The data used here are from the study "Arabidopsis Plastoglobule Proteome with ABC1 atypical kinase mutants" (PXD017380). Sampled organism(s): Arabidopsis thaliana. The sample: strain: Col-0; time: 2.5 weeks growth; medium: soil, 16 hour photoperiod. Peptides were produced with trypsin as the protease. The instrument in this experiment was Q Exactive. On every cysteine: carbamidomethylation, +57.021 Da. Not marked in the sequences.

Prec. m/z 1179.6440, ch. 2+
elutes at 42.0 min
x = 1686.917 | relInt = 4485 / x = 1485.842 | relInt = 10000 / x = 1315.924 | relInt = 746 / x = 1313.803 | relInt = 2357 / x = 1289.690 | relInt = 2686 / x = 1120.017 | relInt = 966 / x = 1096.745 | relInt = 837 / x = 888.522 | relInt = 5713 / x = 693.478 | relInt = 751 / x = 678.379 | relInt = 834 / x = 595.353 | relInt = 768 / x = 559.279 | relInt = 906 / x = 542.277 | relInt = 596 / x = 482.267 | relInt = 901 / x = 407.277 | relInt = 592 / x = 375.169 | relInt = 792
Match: ALINM(ox)ISNPVNSTVPIAAEIFK 60%
Measured neutral mass: 2357.273 Da
Explained peaks: 1485.842 (y14), 888.522 (y8), 1686.917 (y16), 1289.690 (y12), 678.379 (y6), 375.169 (internal INM(ox))